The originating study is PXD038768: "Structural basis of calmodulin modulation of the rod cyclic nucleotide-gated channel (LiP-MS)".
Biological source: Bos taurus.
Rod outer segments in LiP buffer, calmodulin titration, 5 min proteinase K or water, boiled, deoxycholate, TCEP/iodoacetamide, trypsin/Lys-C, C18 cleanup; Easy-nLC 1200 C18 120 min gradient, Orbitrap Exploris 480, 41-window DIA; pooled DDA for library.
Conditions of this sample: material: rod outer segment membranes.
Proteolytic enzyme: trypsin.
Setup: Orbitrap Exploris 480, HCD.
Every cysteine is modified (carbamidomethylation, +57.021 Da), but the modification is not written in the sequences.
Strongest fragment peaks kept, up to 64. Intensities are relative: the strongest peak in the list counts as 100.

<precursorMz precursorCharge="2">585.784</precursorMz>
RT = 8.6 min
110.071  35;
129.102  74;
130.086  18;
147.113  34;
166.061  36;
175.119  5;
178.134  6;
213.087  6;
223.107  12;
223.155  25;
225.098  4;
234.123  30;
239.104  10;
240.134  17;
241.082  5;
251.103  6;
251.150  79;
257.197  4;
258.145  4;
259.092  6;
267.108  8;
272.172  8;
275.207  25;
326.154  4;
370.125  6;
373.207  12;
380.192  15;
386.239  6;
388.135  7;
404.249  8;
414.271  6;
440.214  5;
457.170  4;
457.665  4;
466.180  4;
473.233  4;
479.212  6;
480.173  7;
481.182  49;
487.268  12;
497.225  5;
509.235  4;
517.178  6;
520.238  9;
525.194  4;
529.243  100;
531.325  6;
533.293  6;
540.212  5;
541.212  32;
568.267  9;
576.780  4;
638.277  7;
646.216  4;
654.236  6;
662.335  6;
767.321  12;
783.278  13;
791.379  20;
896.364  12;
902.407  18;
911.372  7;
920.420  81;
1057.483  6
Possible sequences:
1) LHEEEEEKK - very strong, 99%
PTMs: none; Backbone bonds with an ion: 8 of 8; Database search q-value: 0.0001; Source protein: Calreticulin (CALR, P52193); Measured neutral mass: 1169.553 Da; Order not fixed by the main ion series: none
Annotated peaks: y1 = 147.113 | y2 = 275.207 | y3 = 404.249 | y4 = 533.293 | y5 = 662.335 | y6 = 791.379 | y7 = 920.420 | y8 = 1057.483 | y8²⁺ = 529.243 | b2 = 251.150 | b3 = 380.192 | b4 = 509.235 | b5 = 638.277 | b6 = 767.321 | b7 = 896.364 | y1-H2O = 129.102 | y1-NH3 = 130.086 | y2-H2O = 257.197 | y3-H2O = 386.239 | y4-H2O²⁺ = 258.145 | y7-H2O = 902.407 | y8-H2O²⁺ = 520.238 | a2 = 223.155 | precursor-H2O²⁺ = 576.780 | EE-H2O internal = 241.082 | EE internal = 259.092 | HE internal = 267.108 | EEE-H2O internal = 370.125 | EEE internal = 388.135 | EEEE internal = 517.178 | HEEE internal = 525.194 | immonium H = 110.071